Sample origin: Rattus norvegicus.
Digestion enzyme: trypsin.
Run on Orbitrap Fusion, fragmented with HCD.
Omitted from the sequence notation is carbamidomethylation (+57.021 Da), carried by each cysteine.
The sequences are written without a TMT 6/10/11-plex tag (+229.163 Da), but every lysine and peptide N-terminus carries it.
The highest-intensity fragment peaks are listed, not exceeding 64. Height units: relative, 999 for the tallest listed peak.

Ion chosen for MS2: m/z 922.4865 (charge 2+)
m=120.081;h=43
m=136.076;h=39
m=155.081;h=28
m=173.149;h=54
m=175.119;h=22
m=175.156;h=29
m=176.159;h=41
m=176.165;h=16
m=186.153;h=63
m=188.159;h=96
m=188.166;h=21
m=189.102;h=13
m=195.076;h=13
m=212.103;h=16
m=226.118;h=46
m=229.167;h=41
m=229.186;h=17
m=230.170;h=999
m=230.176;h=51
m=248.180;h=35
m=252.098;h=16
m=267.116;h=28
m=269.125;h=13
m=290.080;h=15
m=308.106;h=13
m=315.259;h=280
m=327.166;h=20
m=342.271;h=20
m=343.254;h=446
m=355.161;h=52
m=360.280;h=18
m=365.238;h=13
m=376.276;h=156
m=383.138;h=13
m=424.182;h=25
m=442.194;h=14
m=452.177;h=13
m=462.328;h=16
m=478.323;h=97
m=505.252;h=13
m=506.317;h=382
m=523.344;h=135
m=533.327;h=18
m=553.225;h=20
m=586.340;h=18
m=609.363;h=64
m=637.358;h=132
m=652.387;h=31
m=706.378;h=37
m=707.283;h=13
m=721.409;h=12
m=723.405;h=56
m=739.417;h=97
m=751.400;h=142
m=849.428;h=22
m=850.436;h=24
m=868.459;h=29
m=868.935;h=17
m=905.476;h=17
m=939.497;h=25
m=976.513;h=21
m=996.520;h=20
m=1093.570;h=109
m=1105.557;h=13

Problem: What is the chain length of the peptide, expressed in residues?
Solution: It has 12 residues.

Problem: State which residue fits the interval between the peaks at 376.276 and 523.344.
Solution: Gap 147.068: phenylalanine (F), residue mass 147.068.

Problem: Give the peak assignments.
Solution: 120.081 imm(F); 136.076 imm(Y); 155.081 internal PG; 212.103 internal NP; 226.118 internal PGA; 230.170 tag ion; 269.125 internal NPG; 315.259 a1+; 343.254 b1+; 355.161 internal PGAE; 376.276 y1+; 442.194 internal PGAES; 478.323 a2+; 506.317 b2+; 523.344 y2+; 609.363 a3+; 637.358 b3+; 652.387 y3+; 721.409 y4-H2O+; 723.405 a4+; 739.417 y4+; 751.400 b4+; 868.459 y5+; 905.476 b6+; 939.497 y6+; 976.513 b7+; 996.520 y7+; 1093.570 y8+; 1105.557 b8+

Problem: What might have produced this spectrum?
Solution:
1. LYMNPGAESEFK: 99%

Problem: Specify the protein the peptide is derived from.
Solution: Vacuolar protein sorting 13 homolog C (Vps13c, A0A8I5ZMR7), residues 282 to 293.

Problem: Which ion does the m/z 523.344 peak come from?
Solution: That peak, m/z 523.344, is y2+: the last 2 residues (FK), charge 1+.